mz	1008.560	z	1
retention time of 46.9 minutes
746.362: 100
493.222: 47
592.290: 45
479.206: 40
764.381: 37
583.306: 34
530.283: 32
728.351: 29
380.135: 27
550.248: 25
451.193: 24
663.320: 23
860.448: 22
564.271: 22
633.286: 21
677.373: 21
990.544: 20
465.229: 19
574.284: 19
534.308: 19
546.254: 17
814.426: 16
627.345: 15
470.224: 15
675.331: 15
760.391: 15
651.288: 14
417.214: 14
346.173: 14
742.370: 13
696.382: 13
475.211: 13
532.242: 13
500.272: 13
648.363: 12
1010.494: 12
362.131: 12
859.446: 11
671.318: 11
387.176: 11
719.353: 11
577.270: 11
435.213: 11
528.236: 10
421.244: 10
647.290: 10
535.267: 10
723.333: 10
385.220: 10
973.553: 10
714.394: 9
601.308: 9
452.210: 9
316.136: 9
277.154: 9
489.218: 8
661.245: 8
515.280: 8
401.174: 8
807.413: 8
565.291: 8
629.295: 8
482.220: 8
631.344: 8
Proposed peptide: IYSEVATLI (high)
Molecular formula: C47H77N9O15 | Protein match: Pericentriolar material 1 protein (PCM1, Q15154) | Position in protein: 1385-1393
Ions assigned: 277.154: b2; 362.131: int YSE-H2O; 380.135: int YSE; 387.176: int SEVA; 465.229: a4; 475.211: b4-H2O; 479.206: int YSEV; 493.222: b4; 574.284: b5-H2O; 592.290: b5; 627.345: y6-H2O; 663.320: b6; 714.394: y7-H2O; 746.362: b7-H2O; 764.381: b7; 859.446: b8-H2O; 990.544: prec-H2O

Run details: This sample is of Homo sapiens origin. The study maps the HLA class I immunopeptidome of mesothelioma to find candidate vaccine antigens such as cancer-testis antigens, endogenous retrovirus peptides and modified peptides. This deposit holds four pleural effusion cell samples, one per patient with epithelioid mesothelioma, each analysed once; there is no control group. Recorded for this sample: material: pleural effusion cells; clinical group: epithelioid malignant pleural mesothelioma; extract: HLA class I peptides (W6/32 immunoprecipitation). Keep in mind that nobody digested this sample with a protease before measuring it. Run on Bruker Daltonics timsTOF series.